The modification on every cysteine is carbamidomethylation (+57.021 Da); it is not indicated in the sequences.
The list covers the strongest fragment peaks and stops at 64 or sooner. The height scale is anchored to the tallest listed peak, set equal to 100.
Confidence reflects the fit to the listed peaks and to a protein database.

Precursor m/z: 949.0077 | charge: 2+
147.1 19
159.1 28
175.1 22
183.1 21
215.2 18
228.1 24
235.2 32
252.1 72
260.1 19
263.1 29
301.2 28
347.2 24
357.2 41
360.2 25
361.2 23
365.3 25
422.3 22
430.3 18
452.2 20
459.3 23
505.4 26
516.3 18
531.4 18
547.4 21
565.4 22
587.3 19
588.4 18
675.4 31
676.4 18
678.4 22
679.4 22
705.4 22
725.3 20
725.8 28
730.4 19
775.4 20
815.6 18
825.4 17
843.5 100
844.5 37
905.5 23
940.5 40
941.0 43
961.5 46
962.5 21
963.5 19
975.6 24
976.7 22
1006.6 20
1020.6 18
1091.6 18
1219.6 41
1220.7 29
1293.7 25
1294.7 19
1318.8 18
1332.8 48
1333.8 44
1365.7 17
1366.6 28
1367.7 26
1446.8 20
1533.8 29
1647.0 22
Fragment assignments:
ion	m/z
y1	147.1
b2-NH3	235.2
b2	252.1
y2	260.1
b3-H2O	347.2
y3	361.2
b3	365.3
y4-H2O	430.3
b4	452.2
y5	505.4
b5-H2O	547.4
b5	565.4
b6	678.4
y7	705.4
b8-NH3	905.5
y10 or b9-H2O	975.6
y12	1219.6
y12 M+1	1220.7
y13	1332.8
y13 M+1	1333.8
Best candidate: HNLSIIEDAAQSLGSTLK
ID confidence: 0.99
Modifications: none; Explained intensity: 34%; Cleavages seen: 10 of 17; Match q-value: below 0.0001; Source protein: Glutamine--scyllo-inositol transaminase (Nmar_1748, A9A2W7); Species: Nitrosopumilus maritimus; Neutral mass: 1896.001 Da

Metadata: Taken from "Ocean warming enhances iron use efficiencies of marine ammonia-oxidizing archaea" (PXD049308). Sample from Nitrosopumilus maritimus SCM1. Sample details: strain: SCM1; material: whole cells; medium: trace metal clean medium with 1 mM ammonia. Peptides were generated by digestion with trypsin. Instrument used: Orbitrap Fusion. Fragment masses are of low resolution, good to about 0.5 m/z.